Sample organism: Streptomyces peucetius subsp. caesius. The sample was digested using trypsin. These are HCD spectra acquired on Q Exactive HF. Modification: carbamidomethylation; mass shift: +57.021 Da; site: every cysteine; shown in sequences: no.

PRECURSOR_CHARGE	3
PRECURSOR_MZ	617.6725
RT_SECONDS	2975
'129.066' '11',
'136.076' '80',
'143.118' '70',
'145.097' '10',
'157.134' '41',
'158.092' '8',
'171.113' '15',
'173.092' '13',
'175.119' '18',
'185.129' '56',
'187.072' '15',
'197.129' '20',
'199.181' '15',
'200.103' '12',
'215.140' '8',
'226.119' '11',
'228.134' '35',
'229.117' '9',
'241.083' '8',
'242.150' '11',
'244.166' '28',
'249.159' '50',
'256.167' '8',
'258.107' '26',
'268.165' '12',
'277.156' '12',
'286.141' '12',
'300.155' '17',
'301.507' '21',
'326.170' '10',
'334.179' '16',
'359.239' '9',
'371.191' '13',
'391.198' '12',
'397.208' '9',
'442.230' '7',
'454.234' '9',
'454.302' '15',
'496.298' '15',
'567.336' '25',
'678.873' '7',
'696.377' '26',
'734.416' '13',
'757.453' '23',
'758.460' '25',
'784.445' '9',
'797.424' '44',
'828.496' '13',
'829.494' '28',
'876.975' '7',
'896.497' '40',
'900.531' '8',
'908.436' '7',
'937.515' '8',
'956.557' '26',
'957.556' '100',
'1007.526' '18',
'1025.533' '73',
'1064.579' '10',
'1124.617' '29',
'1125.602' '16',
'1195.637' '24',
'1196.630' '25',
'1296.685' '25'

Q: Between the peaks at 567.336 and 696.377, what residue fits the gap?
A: With a residue mass of 129.043, glutamate (E) matches the gap of 129.041.

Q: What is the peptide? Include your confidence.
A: {"IAAGELTAVEVTEAHLAR": "very strong, 99%"}

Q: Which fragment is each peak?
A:
ion	m/z
y1	175.12
y3	359.24
y4	496.30
y5	567.34
y6	696.38
y7	797.42
y8	896.50
y9	1025.53
y10	1124.62
y11	1195.64
y12	1296.69
b2	185.13
b3	256.17
b5	442.23
y1-17	158.09
y9-18	1007.53
a2	157.13
int(AAG)	200.10
int(AGE)	258.11
int(GEL)	300.16
int(AGEL)	371.19
y11 13C	1196.63

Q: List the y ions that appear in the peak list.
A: y1, y3, y4, y5, y6, y7, y8, y9, y10, y11 and y12.